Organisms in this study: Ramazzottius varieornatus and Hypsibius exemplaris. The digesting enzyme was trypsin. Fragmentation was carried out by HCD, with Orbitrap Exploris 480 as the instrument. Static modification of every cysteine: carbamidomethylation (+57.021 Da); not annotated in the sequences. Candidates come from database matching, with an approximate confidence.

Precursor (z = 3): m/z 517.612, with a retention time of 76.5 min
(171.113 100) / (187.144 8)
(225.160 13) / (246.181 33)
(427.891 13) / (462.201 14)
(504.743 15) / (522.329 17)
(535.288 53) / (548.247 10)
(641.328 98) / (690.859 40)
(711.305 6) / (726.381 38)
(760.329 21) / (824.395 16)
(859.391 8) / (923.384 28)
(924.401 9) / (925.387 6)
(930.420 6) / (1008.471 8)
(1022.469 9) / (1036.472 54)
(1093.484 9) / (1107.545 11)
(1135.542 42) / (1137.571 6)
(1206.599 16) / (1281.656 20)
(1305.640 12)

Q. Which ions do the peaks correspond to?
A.
* 246.18 = y2 +VK
* 522.33 = y4 +YL
* 535.29 = y8++
* 1281.66 = y10 +PD
* 641.33 = y10++
* 427.89 = y10+++
* 690.86 = y11++ +V
* 726.38 = y12++ +A
* 171.11 = b2 +VA
* 1305.64 = b11
* 548.25 = int DERF
* 760.33 = int PDERFD

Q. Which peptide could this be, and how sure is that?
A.
- VAVPDERFDYLVK	almost certain, 99%